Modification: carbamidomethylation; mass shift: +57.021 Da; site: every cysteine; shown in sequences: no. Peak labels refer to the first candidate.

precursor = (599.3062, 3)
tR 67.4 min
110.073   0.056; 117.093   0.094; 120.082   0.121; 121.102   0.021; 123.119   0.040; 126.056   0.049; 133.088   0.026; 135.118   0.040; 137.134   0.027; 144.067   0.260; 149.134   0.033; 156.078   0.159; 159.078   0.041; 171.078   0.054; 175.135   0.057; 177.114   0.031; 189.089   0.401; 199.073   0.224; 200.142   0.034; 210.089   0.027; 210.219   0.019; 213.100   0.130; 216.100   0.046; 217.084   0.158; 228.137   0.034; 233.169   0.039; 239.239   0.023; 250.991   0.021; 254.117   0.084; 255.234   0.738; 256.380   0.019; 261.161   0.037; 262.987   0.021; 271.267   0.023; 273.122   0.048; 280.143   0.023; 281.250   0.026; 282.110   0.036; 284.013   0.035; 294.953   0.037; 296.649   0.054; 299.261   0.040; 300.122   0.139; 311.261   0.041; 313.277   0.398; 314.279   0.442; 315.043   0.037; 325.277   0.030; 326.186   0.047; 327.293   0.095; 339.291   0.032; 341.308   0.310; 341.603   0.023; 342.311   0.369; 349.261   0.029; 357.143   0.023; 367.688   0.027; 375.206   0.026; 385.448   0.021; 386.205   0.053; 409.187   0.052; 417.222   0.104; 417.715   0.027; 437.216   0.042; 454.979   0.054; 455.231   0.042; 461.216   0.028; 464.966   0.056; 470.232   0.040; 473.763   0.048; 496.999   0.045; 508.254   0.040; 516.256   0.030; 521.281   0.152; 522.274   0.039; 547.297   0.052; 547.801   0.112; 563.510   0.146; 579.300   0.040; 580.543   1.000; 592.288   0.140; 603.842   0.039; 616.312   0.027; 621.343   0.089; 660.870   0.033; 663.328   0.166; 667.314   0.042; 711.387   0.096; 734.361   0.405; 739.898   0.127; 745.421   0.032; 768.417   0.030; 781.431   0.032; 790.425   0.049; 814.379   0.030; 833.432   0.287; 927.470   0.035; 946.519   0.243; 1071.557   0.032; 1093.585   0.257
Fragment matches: [(156.08, "y1"), (213.10, "y2"), (326.19, "y3"), (455.23, "y4"), (592.29, "y5"), (296.65, "y5^2"), (663.33, "y6"), (734.36, "y7"), (367.69, "y7^2"), (833.43, "y8"), (417.22, "y8^2"), (946.52, "y9"), (473.76, "y9^2"), (1093.59, "y10"), (547.30, "y10^2"), (603.84, "y11^2"), (660.87, "y12^2"), (711.39, "y13^2"), (739.90, "y14^2"), (790.43, "y15^2"), (217.08, "b2"), (437.22, "y4-H2O"), (199.07, "b2-H2O"), (300.12, "b3-H2O"), (357.14, "b4-H2O"), (189.09, "a2"), (273.12, "GTN internal"), (280.14, "AAH internal"), (375.21, "NLF internal"), (386.21, "GTNL internal"), (409.19, "AAHE internal"), (110.07, "Imm-H"), (120.08, "Imm-F")]
Top candidate: DTTGTNLFLVAAHEIGH
Match confidence: 99%
Competing matches: nothing close
PTMs: none | Calculated monoisotopic mass: 1794.8901 Da | Precursor mass error: +3.7 ppm | Backbone bonds with an ion: 15 of 16 | Protein: Stromelysin-1 (MMP3, P08254) | Taxon: Homo sapiens | Order taken from the database: D1-T2

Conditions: Species sampled: Homo sapiens. Tandem mass spectra were obtained by HCD.